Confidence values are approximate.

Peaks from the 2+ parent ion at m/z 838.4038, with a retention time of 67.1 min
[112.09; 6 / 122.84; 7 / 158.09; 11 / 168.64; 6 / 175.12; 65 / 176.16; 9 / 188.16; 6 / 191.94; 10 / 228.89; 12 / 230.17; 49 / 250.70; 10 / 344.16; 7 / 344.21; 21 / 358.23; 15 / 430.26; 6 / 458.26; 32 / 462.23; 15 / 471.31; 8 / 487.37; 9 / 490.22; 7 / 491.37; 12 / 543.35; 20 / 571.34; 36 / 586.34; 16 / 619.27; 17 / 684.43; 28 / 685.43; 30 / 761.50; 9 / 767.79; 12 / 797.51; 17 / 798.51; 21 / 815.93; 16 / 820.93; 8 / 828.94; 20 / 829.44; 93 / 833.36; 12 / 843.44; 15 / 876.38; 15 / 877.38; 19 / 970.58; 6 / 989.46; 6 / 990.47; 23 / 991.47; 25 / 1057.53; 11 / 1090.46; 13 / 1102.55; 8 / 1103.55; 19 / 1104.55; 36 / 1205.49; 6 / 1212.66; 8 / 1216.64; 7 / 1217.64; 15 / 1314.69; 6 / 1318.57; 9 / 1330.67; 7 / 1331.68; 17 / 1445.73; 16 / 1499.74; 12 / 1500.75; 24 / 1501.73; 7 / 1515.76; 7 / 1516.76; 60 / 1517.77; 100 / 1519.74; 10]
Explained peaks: 175.12 y1; 230.17 intact tag; 619.27 y5; 586.34 b3; 358.23 b1; 843.44 b6; 1090.46 y10; 833.36 y7; 1057.53 b8; 158.09 y1-NH3; 1318.57 y12; 471.31 b2; 490.22 y4; 1205.49 y11; 112.09 R-NH3 immonium
Candidates:
#1 (+229.16)-QIDAADVDEAEDR, probability 99%
Molecular formula: C65[13C]4H111N18[15N]O29; Calculated monoisotopic mass: 1674.7900 Da; Explained intensity: 22%; Backbone bonds with an ion: 7 of 12; From protein: ATP-dependent zinc metalloprotease FtsH (ftsH, A0A179XEP5)

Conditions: The sample analysed here came from Lacticaseibacillus rhamnosus. Recorded for this sample: strain: BS-Pro-8 (KCTC 15876BP); material: bacterial vesicles (extracellular vesicles and cell-derived vesicles, pooled); method: TMT 6-plex, nano-LC C18, Orbitrap Exploris 480; tmt channels: extracellular vesicles and cell-derived vesicles. Digested with trypsin. Acquired with HCD fragmentation.